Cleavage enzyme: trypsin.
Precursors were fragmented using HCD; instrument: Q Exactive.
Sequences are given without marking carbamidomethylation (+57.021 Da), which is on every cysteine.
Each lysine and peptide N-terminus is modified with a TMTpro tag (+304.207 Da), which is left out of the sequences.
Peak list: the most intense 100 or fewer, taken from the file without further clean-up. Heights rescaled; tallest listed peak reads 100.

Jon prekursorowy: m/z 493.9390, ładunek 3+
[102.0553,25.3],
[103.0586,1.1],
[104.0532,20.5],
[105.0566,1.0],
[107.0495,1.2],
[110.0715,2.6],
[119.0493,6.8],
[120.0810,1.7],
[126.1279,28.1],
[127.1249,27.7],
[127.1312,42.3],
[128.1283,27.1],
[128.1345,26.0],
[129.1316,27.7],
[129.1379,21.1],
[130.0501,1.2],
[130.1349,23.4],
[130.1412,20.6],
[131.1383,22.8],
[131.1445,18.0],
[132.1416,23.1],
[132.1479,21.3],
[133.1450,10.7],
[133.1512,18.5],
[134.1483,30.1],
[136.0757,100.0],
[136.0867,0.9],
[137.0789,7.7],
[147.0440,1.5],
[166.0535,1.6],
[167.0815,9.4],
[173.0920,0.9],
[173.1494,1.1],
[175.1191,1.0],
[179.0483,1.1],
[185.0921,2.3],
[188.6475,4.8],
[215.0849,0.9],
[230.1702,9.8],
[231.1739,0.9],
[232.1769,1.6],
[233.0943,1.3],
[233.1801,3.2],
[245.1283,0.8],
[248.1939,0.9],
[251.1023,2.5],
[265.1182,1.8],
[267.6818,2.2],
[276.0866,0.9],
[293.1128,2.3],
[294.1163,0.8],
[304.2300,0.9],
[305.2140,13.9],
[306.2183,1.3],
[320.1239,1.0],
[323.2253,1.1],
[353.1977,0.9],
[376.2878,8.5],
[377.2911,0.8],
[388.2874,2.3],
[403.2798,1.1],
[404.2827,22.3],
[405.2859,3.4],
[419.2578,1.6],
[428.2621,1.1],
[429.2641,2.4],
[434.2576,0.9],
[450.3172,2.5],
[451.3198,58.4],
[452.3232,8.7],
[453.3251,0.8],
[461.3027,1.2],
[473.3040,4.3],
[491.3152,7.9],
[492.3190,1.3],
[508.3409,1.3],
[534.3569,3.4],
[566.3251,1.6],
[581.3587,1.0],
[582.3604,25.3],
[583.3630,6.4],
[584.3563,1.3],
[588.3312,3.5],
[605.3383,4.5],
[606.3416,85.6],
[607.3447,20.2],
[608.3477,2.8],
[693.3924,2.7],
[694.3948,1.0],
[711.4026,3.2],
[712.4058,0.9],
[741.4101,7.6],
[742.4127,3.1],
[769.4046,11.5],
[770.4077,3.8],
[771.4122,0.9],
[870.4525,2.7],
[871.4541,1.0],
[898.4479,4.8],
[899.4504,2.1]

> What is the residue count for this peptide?
It has 7 residues.

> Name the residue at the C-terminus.
That is lysine (K).

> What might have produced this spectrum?
VSDYEMK
P(correct): 0.99

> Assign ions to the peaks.
136.08 is immonium Y, 606.34 is b3+, 451.32 is y1+, 127.13 is tag reporter, 134.15 is tag reporter, 126.13 is tag reporter, 129.13 is tag reporter, 127.12 is tag reporter, 128.13 is tag reporter, 128.13 is tag reporter, 102.06 is immonium E, 582.36 is y2+, 130.13 is tag reporter, 132.14 is tag reporter, 131.14 is tag reporter, 404.28 is b1+, 132.15 is tag reporter, 129.14 is tag reporter, 130.14 is tag reporter, 104.05 is immonium M, 607.34 is b3+ 13C, 133.15 is tag reporter, 131.14 is tag reporter, 305.21 is whole tag, 769.40 is b4+, 133.15 is tag reporter, 452.32 is y1+ 13C, 376.29 is a1+, 491.32 is b2+, 137.08 is immonium Y 13C, 741.41 is a4+, 583.36 is y2+ 13C, 898.45 is b5+, 473.30 is b2-H2O+, 770.41 is b4+ 13C, 588.33 is b3-H2O+, 405.29 is b1+ 13C, 711.40 is y3+, 742.41 is a4+ 13C, 608.35 is b3+ 13C2, 870.45 is a5+, 693.39 is y3-H2O+, 293.11 is internal YE, 899.45 is b5+ 13C, 265.12 is internal YE-CO, 492.32 is b2+ 13C, 306.22 is whole tag 13C, 103.06 is immonium E 13C, 871.45 is a5+ 13C, 694.39 is y3-H2O+ 13C, 105.06 is immonium M 13C, 771.41 is b4+ 13C2, 712.41 is y3+ 13C, 453.33 is y1+ 13C2, 294.12 is internal YE 13C, 377.29 is a1+ 13C

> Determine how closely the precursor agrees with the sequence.
Calculation gives m/z 493.9385, hence an error of +1.1 ppm.